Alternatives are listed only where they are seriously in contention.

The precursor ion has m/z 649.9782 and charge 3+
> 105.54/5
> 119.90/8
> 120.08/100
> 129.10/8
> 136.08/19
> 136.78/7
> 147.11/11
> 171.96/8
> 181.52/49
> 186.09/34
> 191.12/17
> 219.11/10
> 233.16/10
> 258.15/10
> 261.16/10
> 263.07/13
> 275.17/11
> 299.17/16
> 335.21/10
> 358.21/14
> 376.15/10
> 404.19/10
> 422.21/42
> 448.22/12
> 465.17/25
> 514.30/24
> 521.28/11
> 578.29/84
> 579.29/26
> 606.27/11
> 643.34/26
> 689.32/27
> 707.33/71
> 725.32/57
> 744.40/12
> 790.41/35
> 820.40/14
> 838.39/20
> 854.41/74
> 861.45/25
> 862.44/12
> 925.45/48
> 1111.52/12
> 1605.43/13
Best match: TTM[Oxidation]DLFLGQAFEGVM[Oxidation]QK 0.99
Modifications: oxidation on M3 and oxidation on M15
Chemical formula: C85H134N20O28S2
Theoretical neutral mass: 1946.9118 Da
Precursor mass error: +0.5 ppm
Share of listed intensity explained: 76%
Taxon: Pisum sativum
Precursor neutral mass: 1946.913 Da
Residues the ladder does not order: T1-D4, L5-F6, G8-Q9
Peaks accounted for:
120.08	F immonium
129.10	y1-H2O
147.11	y1
186.09	int. GQ
191.12	int. AF-CO
219.11	int. AF
233.16	int. LF-CO
258.15	y2-NH3
261.16	int. LF
263.07	int. M[Oxidation]D
275.17	y2
299.17	int. LGQ
358.21	y3-CH4SO
376.15	int. M[Oxidation]DL
404.19	int. GQAF
422.21	y3
465.17	b4
521.28	y4
578.29	y5
689.32	y6-H2O
707.33	y6
725.32	b6
790.41	y7-CH4SO
820.40	b7-H2O
838.39	b7
854.41	y7
861.45	y8-CH4SO
925.45	y8

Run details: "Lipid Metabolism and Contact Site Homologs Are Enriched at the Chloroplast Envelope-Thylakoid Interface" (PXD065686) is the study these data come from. The sample material stems from Lathyrus oleraceus. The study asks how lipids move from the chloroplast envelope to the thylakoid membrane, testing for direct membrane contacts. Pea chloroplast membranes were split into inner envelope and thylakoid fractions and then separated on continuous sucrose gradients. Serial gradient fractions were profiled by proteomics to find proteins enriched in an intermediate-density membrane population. The sample: material: chloroplast membrane fraction; extract: sucrose gradient membrane fraction, in-gel tryptic digest. Protease: trypsin. Spectra were acquired on Orbitrap Eclipse.